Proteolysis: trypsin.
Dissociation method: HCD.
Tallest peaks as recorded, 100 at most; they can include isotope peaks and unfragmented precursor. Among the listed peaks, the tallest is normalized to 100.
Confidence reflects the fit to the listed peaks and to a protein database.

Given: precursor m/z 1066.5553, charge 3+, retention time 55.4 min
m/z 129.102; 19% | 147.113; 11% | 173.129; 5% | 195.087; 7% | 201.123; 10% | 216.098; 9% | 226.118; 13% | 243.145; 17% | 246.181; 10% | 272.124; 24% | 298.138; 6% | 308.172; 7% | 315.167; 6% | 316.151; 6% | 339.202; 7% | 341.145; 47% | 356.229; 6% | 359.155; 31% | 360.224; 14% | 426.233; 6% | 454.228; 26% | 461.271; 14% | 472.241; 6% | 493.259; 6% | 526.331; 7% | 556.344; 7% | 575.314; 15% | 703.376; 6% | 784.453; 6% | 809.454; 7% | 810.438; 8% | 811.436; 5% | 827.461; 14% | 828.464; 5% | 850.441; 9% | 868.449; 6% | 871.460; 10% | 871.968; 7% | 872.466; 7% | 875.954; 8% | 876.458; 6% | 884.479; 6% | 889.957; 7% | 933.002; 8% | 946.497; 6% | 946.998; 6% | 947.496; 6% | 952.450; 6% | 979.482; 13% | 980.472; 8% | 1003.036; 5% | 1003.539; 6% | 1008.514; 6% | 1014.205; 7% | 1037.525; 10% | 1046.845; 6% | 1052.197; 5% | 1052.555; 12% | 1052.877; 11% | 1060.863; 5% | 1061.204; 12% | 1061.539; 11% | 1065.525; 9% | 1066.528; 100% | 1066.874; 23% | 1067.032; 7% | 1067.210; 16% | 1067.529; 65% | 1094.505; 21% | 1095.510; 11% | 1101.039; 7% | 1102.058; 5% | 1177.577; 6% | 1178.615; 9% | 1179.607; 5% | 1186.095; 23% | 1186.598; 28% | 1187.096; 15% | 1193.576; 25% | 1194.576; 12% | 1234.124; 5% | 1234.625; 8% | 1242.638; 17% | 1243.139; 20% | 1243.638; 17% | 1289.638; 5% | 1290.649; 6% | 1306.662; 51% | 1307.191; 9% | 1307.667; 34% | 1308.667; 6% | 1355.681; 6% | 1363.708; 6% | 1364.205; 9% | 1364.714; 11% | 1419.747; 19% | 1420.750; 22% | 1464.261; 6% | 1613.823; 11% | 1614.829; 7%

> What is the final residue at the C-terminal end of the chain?
It is lysine (K).

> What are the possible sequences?
- (carb)-DLSLNKLGIQTDDKGHIIVDEFQNTNVK: near certain, 99%

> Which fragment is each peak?
y1-H2O 129.102
y1 147.113
internal LS-CO 173.129
internal GH 195.087
internal LS 201.123
internal NT 216.098
internal NK 243.145
y2 246.181
b2 272.124
internal GHI 308.172
internal SLN 315.167
b3-H2O 341.145
internal LNK 356.229
b3 359.155
y3 360.224
b4-H2O 454.228
y4 461.271
b4 472.241
y5 575.314
y6 703.376
b7-H2O 809.454
b7-NH3 810.438
b7-NH3 iso1 811.436
b7 827.461
b7 iso1 828.464
y7 850.441
y15^2+ 871.460
y15^2+ iso1 871.968
y15^2+ iso2 872.466
b8 884.479
b16^2+ 889.957
b17^2+ 946.497
b17^2+ iso1 946.998
b17^2+ iso2 947.496
y8 979.482
b18^2+ 1003.036
b18^2+ iso1 1003.539
y9 1094.505
y9 iso1 1095.510
y19^2+ 1101.039
y21-NH3^2+ 1177.577
y21^2+ 1186.095
y21^2+ iso1 1186.598
y21^2+ iso2 1187.096
y10 1193.576
y10 iso1 1194.576
y22-NH3^2+ 1234.124
y22-NH3^2+ iso1 1234.625
y22^2+ 1242.638
y22^2+ iso1 1243.139
y22^2+ iso2 1243.638
y11-NH3 1289.638
y11-NH3 iso1 1290.649
y11 1306.662
y11 iso1 1307.667
y11 iso2 1308.667
y24^2+ 1363.708
y24^2+ iso1 1364.205
y24^2+ iso2 1364.714
y12 1419.747
y12 iso1 1420.750
y14 1613.823
y14 iso1 1614.829